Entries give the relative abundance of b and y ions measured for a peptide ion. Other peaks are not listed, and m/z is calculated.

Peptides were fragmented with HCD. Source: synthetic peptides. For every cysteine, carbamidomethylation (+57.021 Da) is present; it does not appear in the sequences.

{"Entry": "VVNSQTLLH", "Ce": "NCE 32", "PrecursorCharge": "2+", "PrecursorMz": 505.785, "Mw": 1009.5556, "mz_values": [156.077, 199.144, 269.161, 313.187, 349.695, 382.245, 483.293, 611.351, 698.383, 812.426, 911.495], "intensity_values": [68, 56, 42, 8, 2, 15, 24, 9, 35, 100, 18], "assignment": ["y_1", "b_2", "y_2", "b_3", "y_6(2+)", "y_3", "y_4", "y_5", "y_6", "y_7", "y_8"]}

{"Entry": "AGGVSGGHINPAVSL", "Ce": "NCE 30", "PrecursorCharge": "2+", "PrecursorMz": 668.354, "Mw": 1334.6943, "mz_values": [110.071, 129.066, 132.102, 186.087, 219.134, 285.156, 318.202, 372.188, 425.712, 474.238, 486.292, 509.757, 559.291, 600.335, 602.807, 623.290, 736.374, 850.417, 947.469, 964.521, 1018.506, 1051.553, 1117.575, 1204.607], "intensity_values": [3, 3, 17, 7, 100, 10, 9, 6, 14, 46, 12, 78, 22, 1, 8, 9, 15, 48, 5, 3, 54, 5, 38, 2], "assignment": ["immonium H", "b_2", "y_1", "b_3", "y_2", "b_4", "y_3", "b_5", "b_10(2+)", "b_11(2+)", "y_5", "b_12(2+)", "b_13(2+)", "y_6", "b_14(2+)", "b_8", "b_9", "b_10", "b_11", "y_10", "b_12", "y_11", "b_13", "b_14"]}

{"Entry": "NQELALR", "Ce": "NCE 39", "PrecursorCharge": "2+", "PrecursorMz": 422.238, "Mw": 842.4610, "mz_values": [175.119, 243.109, 288.203, 359.240, 372.151, 472.324, 601.367, 729.425], "intensity_values": [76, 13, 36, 84, 5, 100, 57, 4], "assignment": ["y_1", "b_2", "y_2", "y_3", "b_3", "y_4", "y_5", "y_6"]}

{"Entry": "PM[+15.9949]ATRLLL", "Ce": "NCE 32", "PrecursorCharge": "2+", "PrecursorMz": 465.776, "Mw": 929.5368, "mz_values": [132.102, 245.095, 245.186, 287.144, 316.133, 343.686, 400.228, 417.249, 514.371, 573.281, 615.419, 686.456, 799.449, 833.491], "intensity_values": [9, 26, 3, 14, 4, 17, 15, 1, 4, 3, 19, 100, 4, 51], "assignment": ["y_1", "b_2", "y_2", "b_5(2+)", "b_3", "b_6(2+)", "b_7(2+)", "y_7(2+)", "y_4", "b_5", "y_5", "y_6", "b_7", "y_7"]}